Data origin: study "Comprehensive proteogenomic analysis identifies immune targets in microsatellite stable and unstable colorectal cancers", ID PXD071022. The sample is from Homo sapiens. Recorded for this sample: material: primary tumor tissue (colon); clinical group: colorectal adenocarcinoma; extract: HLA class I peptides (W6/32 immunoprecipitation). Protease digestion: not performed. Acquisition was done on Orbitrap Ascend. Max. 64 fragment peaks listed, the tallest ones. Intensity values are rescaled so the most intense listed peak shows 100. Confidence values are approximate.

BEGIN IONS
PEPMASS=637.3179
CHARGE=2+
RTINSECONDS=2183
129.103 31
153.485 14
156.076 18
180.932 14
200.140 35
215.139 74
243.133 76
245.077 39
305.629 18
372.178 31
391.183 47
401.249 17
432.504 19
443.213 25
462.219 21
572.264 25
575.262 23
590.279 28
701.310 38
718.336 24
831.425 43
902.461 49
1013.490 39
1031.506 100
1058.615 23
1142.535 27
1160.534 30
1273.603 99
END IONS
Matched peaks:
391.183	y3
462.219	y4
590.279	y5
718.336	y6
831.425	y7
902.461	y8
1031.506	y9
1160.534	y10
243.133	b2
372.178	b3
443.213	b4
245.077	y2-H2O
572.264	y5-H2O
701.310	y6-NH3
1013.490	y9-H2O
1142.535	y10-H2O
215.139	a2
200.140	internal AK
Possible sequences:
#1 LEEALQQAKED (prob. 99%)
Elemental formula: C53H88N14O22 | Intensity explained: 73% | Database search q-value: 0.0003 | Neutral mass: 1272.621 Da | Order taken from the database: K9-D11